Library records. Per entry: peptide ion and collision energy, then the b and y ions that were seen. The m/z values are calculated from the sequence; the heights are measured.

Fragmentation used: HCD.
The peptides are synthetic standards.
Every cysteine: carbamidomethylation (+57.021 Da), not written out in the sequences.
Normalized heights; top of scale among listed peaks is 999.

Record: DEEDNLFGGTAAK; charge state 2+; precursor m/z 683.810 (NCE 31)
147.1128 / 589 y(1)
218.1499 / 205 y(2)
245.0768 / 469 b(2)
289.1870 / 134 y(3)
326.1767 / 108 y(7)^2+
374.1194 / 129 b(3)
447.2562 / 112 y(5)
489.1464 / 115 b(4)
504.2776 / 889 y(6)
651.3461 / 999 y(7)
764.4301 / 269 y(8)
878.4730 / 179 y(9)
993.5000 / 321 y(10)
1122.5426 / 204 y(11)

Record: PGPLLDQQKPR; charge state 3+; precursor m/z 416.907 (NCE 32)
155.0815 / 959 b(2)
175.1190 / 417 y(1)
252.1343 / 105 b(3)
272.1717 / 931 y(2)
328.6956 / 83 y(5)^2+
365.2183 / 270 b(4)
386.2090 / 195 y(6)^2+
400.2667 / 384 y(3)
442.7511 / 460 y(7)^2+
478.3024 / 172 b(5)
499.2931 / 391 y(8)^2+
528.3253 / 350 y(4)
547.8195 / 752 y(9)^2+
576.3302 / 999 y(10)^2+
593.3293 / 215 b(6)
656.3839 / 403 y(5)
771.4108 / 679 y(6)
884.4948 / 558 y(7)
997.5789 / 181 y(8)

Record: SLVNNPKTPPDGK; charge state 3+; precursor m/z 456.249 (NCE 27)
147.1128 / 13 y(1)
201.1234 / 155 b(2)
204.1343 / 130 y(2)
257.1370 / 6 y(5)^2+
300.1918 / 5 b(3)
319.1612 / 8 y(3)
371.7083 / 4 y(7)^2+
416.2140 / 15 y(4)
420.2347 / 25 y(8)^2+
477.2562 / 57 y(9)^2+
513.2667 / 97 y(5)
528.2776 / 2 b(5)
534.2776 / 184 y(10)^2+
583.8118 / 999 y(11)^2+
614.3144 / 39 y(6)
640.3539 / 58 y(12)^2+
742.4094 / 8 y(7)
839.4622 / 75 y(8)
854.4730 / 4 b(8)
953.5051 / 14 y(9)
1067.5480 / 4 y(10)

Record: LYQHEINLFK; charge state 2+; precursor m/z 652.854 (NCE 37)
147.1128 / 959 y(1)
277.1547 / 352 b(2)
294.1812 / 999 y(2)
392.7030 / 18 b(6)^2+
405.2133 / 142 b(3)
407.2653 / 210 y(3)
449.7245 / 57 b(7)^2+
450.7505 / 397 y(7)^2+
506.2665 / 371 b(8)^2+
521.3082 / 392 y(4)
542.2722 / 207 b(4)
596.3115 / 95 y(9)^2+
634.3923 / 421 y(5)
671.3148 / 691 b(5)
763.4349 / 468 y(6)
784.3988 / 334 b(6)
898.4418 / 689 b(7)
900.4938 / 586 y(7)
1011.5258 / 376 b(8)
1028.5524 / 99 y(8)

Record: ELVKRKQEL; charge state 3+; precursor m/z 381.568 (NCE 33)
132.1019 / 545 y(1)
243.1339 / 480 b(2)
313.7029 / 59 b(5)^2+
377.7503 / 149 b(6)^2+
401.2507 / 524 y(6)^2+
441.7796 / 464 b(7)^2+
450.7849 / 999 y(7)^2+
506.3009 / 525 b(8)^2+
507.3269 / 184 y(8)^2+
673.3992 / 154 y(5)
801.4941 / 366 y(6)

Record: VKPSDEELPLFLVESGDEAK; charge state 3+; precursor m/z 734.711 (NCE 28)
147.1128 / 67 y(1)
218.1499 / 127 y(2)
228.1707 / 185 b(2)
325.2234 / 25 b(3)
347.1925 / 83 y(3)
393.1874 / 9 b(7)^2+
417.6956 / 84 y(8)^2+
449.7295 / 50 b(8)^2+
462.2195 / 56 y(4)
474.2376 / 52 y(9)^2+
498.2558 / 156 b(9)^2+
519.2409 / 374 y(5)
527.2824 / 20 b(5)
547.7719 / 45 y(10)^2+
554.7979 / 134 b(10)^2+
606.2729 / 654 y(6)
628.3321 / 363 b(11)^2+
652.8403 / 168 y(12)^2+
656.3250 / 12 b(6)
684.8741 / 222 b(12)^2+
709.3823 / 17 y(13)^2+
734.4083 / 134 b(13)^2+
785.3676 / 92 b(7)
798.9296 / 13 b(14)^2+
834.3840 / 999 y(8)
842.4456 / 12 b(15)^2+
870.9564 / 37 b(16)^2+
898.4517 / 398 b(8)
928.4698 / 17 b(17)^2+
947.4680 / 427 y(9)
987.9808 / 30 y(18)^2+
1028.5096 / 58 b(19)^2+
1094.5364 / 227 y(10)
1108.5885 / 324 b(10)
1207.6205 / 50 y(11)
1255.6569 / 290 b(11)
1304.6732 / 76 y(12)
1368.7410 / 102 b(12)

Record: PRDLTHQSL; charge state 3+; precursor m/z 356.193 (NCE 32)
110.0706 / 999 imm. H
127.5842 / 17 b(2)^2+
132.1019 / 183 y(1)
185.0977 / 202 b(3)^2+
219.1339 / 66 y(2)
241.6397 / 12 b(4)^2+
254.1611 / 153 b(2)
292.1635 / 16 b(5)^2+
347.1925 / 197 y(3)
360.6930 / 347 b(6)^2+
407.2087 / 16 y(7)^2+
424.7223 / 257 b(7)^2+
468.2383 / 95 b(8)^2+
482.2722 / 157 b(4)
484.2514 / 15 y(4)
583.3198 / 748 b(5)
720.3787 / 479 b(6)

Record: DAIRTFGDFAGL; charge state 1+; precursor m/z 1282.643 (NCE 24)
456.2565 / 29 b(4)
557.3042 / 27 b(5)
761.3940 / 23 b(7)
876.4210 / 999 b(8)
1023.4894 / 31 b(9)
1094.5265 / 27 b(10)
1151.5480 / 32 b(11)
1167.6157 / 521 y(11)

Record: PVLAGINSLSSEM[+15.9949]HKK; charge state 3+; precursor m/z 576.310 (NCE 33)
147.1128 / 290 y(1)
197.1284 / 999 b(2)
275.2078 / 103 y(2)
310.2125 / 347 b(3)
381.2496 / 91 b(4)
388.1920 / 45 y(6)^2+
412.2667 / 97 y(3)
431.7080 / 114 y(7)^2+
438.2711 / 150 b(5)
488.2500 / 37 y(8)^2+
531.7661 / 116 y(9)^2+
551.3552 / 93 b(6)
559.3021 / 141 y(4)
588.7875 / 122 y(10)^2+
645.3295 / 75 y(11)^2+
673.8403 / 206 y(12)^2+
688.3447 / 45 y(5)
709.3588 / 250 y(13)^2+
752.4301 / 82 b(8)
765.9009 / 458 y(14)^2+
775.3767 / 168 y(6)
815.4351 / 134 y(15)^2+
862.4088 / 462 y(7)
975.4928 / 129 y(8)
1062.5248 / 97 y(9)
1176.5677 / 130 y(10)

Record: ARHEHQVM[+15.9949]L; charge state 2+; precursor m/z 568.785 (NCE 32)
228.1455 / 48 b(2)
279.1373 / 272 y(2)
316.1566 / 165 b(5)^2+
365.2044 / 82 b(3)
378.2057 / 50 y(3)
380.1859 / 999 b(6)^2+
429.7201 / 697 b(7)^2+
494.2470 / 210 b(4)
503.2378 / 435 b(8)^2+
631.3059 / 520 b(5)
643.3232 / 68 y(5)
759.3645 / 402 b(6)
858.4329 / 215 b(7)

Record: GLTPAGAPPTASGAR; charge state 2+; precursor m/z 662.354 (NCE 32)
171.1128 / 84 b(2)
175.1190 / 11 y(1)
272.1605 / 58 b(3)
303.1775 / 5 y(3)
330.1772 / 15 y(7)^2+
378.7036 / 287 y(8)^2+
390.2096 / 12 y(4)
440.2504 / 7 b(5)
461.2467 / 10 y(5)
497.2718 / 6 b(6)
526.7778 / 230 y(12)^2+
562.2944 / 10 y(6)
568.3090 / 67 b(7)
577.3016 / 46 y(13)^2+
659.3471 / 86 y(7)
756.3999 / 999 y(8)
827.4370 / 73 y(9)
884.4584 / 289 y(10)
955.4955 / 133 y(11)
1052.5483 / 260 y(12)
1153.5961 / 7 y(13)